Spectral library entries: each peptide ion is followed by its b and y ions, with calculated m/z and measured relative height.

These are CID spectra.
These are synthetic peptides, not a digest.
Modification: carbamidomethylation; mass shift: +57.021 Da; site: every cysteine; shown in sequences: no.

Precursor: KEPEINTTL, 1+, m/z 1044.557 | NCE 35
355.198 / 1 [b3]
448.240 / 3 [y4]
484.240 / 8 [b4]
561.324 / 3 [y5]
597.324 / 23 [b5]
690.367 / 1 [y6]
711.367 / 8 [b6]
787.420 / 100 [y7]
812.415 / 22 [b7]
913.463 / 30 [b8]
916.462 / 6 [y8]

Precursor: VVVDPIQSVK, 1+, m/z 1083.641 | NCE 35
333.213 / 1 [y3]
413.239 / 1 [b4]
461.272 / 5 [y4]
510.292 / 1 [b5]
574.356 / 1 [y5]
623.376 / 2 [b6]
671.409 / 100 [y6]
751.435 / 5 [b7]
786.436 / 8 [y7]
838.467 / 7 [b8]
885.504 / 6 [y8]
937.535 / 10 [b9]
984.572 / 1 [y9]

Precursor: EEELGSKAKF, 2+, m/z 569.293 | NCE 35
166.086 / 8 [y1]
259.092 / 14 [b2]
294.181 / 21 [y2]
319.187 / 1 [y6(2+)]
365.218 / 14 [y3]
375.729 / 18 [y7(2+)]
387.187 / 1 [b7(2+)]
388.135 / 25 [b3]
422.706 / 4 [b8(2+)]
440.250 / 31 [y8(2+)]
486.753 / 61 [b9(2+)]
493.313 / 15 [y4]
501.219 / 7 [b4]
504.772 / 22 [y9(2+)]
558.241 / 4 [b5]
580.345 / 17 [y5]
637.367 / 100 [y6]
645.273 / 3 [b6]
750.451 / 42 [y7]
773.368 / 5 [b7]
844.405 / 22 [b8]
879.493 / 33 [y8]
972.500 / 18 [b9]
1008.536 / 1 [y9]

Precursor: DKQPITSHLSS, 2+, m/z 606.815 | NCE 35
193.082 / 1 [y2]
244.129 / 14 [b2]
306.166 / 1 [y3]
316.156 / 1 [y6(2+)]
342.190 / 1 [b6(2+)]
372.188 / 31 [b3]
421.224 / 1 [y8(2+)]
443.225 / 6 [y4]
454.235 / 13 [b8(2+)]
469.241 / 1 [b4]
485.254 / 2 [y9(2+)]
510.777 / 40 [b9(2+)]
530.257 / 13 [y5]
549.301 / 14 [y10(2+)]
554.293 / 34 [b10(2+)]
582.325 / 15 [b5]
631.305 / 21 [y6]
683.372 / 9 [b6]
744.389 / 4 [y7]
770.404 / 4 [b7]
841.441 / 100 [y8]
907.463 / 9 [b8]
969.500 / 10 [y9]
1020.547 / 5 [b9]
1097.595 / 1 [y10]
1107.579 / 1 [b10]

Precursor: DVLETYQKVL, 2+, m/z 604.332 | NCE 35
215.103 / 2 [b2]
231.170 / 3 [y2]
328.187 / 2 [b3]
359.265 / 3 [y3]
376.221 / 1 [y6(2+)]
457.229 / 5 [b4]
487.324 / 2 [y4]
489.251 / 97 [b8(2+)]
497.284 / 3 [y8(2+)]
538.785 / 100 [b9(2+)]
546.819 / 1 [y9(2+)]
558.277 / 4 [b5]
650.387 / 3 [y5]
721.340 / 3 [b6]
751.435 / 3 [y6]
849.399 / 9 [b7]
880.477 / 3 [y7]
977.494 / 46 [b8]
993.562 / 2 [y8]
1076.562 / 17 [b9]
1092.630 / 1 [y9]

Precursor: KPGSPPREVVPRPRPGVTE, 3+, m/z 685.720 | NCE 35
226.155 / 4 [b2]
234.134 / 1 [b5(2+)]
249.108 / 4 [y2]
283.176 / 2 [b3]
348.177 / 1 [y3]
360.711 / 1 [b7(2+)]
370.208 / 3 [b4]
378.206 / 1 [y7(2+)]
405.198 / 1 [y4]
425.233 / 1 [b8(2+)]
456.257 / 1 [y8(2+)]
467.261 / 2 [b5]
474.767 / 2 [b9(2+)]
502.251 / 12 [y5]
504.783 / 14 [y9(2+)]
524.301 / 4 [b10(2+)]
554.317 / 7 [y10(2+)]
564.314 / 6 [b6]
572.827 / 3 [b11(2+)]
603.851 / 100 [y11(2+)]
650.878 / 27 [b12(2+)]
658.352 / 5 [y6]
668.373 / 31 [y12(2+)]
699.404 / 2 [b13(2+)]
720.415 / 4 [b7]
746.423 / 3 [y13(2+)]
755.405 / 29 [y7]
777.455 / 19 [b14(2+)]
794.950 / 4 [y14(2+)]
825.981 / 4 [b15(2+)]
843.476 / 19 [y15(2+)]
849.458 / 44 [b8]
854.492 / 2 [b16(2+)]
886.992 / 21 [y16(2+)]
904.026 / 5 [b17(2+)]
911.506 / 3 [y8]
915.503 / 40 [y17(2+)]
948.526 / 7 [b9]
954.550 / 8 [b18(2+)]
964.029 / 64 [y18(2+)]
1008.559 / 3 [y9]
1047.595 / 6 [b10]
1107.627 / 1 [y10]
1144.647 / 1 [b11]
1206.695 / 1 [y11]
1300.748 / 1 [b12]
1335.738 / 1 [y12]

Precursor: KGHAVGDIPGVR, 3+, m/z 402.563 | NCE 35
175.119 / 3 [y1]
186.124 / 1 [b2]
214.634 / 45 [y4(2+)]
247.148 / 7 [b5(2+)]
271.176 / 3 [y5(2+)]
274.187 / 1 [y2]
275.658 / 1 [b6(2+)]
323.183 / 1 [b3]
328.690 / 1 [y6(2+)]
331.209 / 14 [y3]
333.172 / 22 [b7(2+)]
357.201 / 1 [y7(2+)]
389.714 / 100 [b8(2+)]
394.220 / 4 [b4]
428.262 / 88 [y4]
438.240 / 5 [b9(2+)]
442.253 / 1 [y9(2+)]
466.751 / 1 [b10(2+)]
493.288 / 6 [b5]
510.783 / 1 [y10(2+)]
516.285 / 1 [b11(2+)]
539.294 / 1 [y11(2+)]
541.346 / 3 [y5]
550.310 / 1 [b6]
656.373 / 1 [y6]
665.337 / 11 [b7]
713.394 / 7 [y7]
778.421 / 13 [b8]
812.462 / 1 [y8]
883.500 / 1 [y9]

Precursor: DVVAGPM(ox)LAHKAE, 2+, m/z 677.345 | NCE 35
215.103 / 23 [b2]
219.098 / 2 [y2]
314.171 / 38 [b3]
347.193 / 33 [y3]
385.208 / 15 [b4]
408.208 / 3 [y7(2+)]
442.230 / 11 [b5]
456.734 / 11 [y8(2+)]
484.251 / 27 [y4]
485.245 / 37 [y9(2+)]
504.253 / 1 [b10(2+)]
520.763 / 69 [y10(2+)]
539.282 / 2 [b6]
555.289 / 16 [y5]
568.300 / 7 [b11(2+)]
570.298 / 93 [y11(2+)]
603.819 / 79 [b12(2+)]
619.832 / 25 [y12(2+)]
668.373 / 42 [y6]
686.318 / 2 [b7]
799.402 / 8 [b8]
815.408 / 2 [y7]
870.439 / 14 [b9]
912.461 / 50 [y8]
969.482 / 100 [y9]
1007.498 / 35 [b10]
1040.519 / 67 [y10]
1135.593 / 4 [b11]
1139.588 / 11 [y11]
1206.630 / 1 [b12]

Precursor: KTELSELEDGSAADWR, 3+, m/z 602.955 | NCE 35
175.119 / 1 [y1]
180.100 / 1 [b3(2+)]
230.150 / 1 [b2]
236.642 / 1 [b4(2+)]
274.135 / 2 [y4(2+)]
280.158 / 1 [b5(2+)]
309.653 / 3 [y5(2+)]
344.679 / 6 [b6(2+)]
353.169 / 4 [y6(2+)]
359.193 / 3 [b3]
361.198 / 40 [y2]
381.680 / 5 [y7(2+)]
401.221 / 5 [b7(2+)]
439.194 / 9 [y8(2+)]
465.743 / 13 [b8(2+)]
472.277 / 10 [b4]
476.225 / 43 [y3]
503.715 / 5 [y9(2+)]
523.256 / 16 [b9(2+)]
547.262 / 100 [y4]
551.767 / 20 [b10(2+)]
559.309 / 34 [b5]
560.257 / 19 [y10(2+)]
595.283 / 24 [b11(2+)]
618.299 / 43 [y5]
624.778 / 7 [y11(2+)]
630.801 / 62 [b12(2+)]
666.320 / 72 [b13(2+)]
668.294 / 5 [y12(2+)]
688.351 / 30 [b6]
705.331 / 13 [y6]
723.833 / 23 [b14(2+)]
724.836 / 4 [y13(2+)]
762.353 / 13 [y7]
789.358 / 8 [y14(2+)]
801.435 / 14 [b7]
816.873 / 9 [b15(2+)]
877.380 / 11 [y8]
930.478 / 14 [b8]
1006.422 / 1 [y9]
1045.505 / 6 [b9]
1102.526 / 3 [b10]
1119.506 / 2 [y10]
1189.558 / 4 [b11]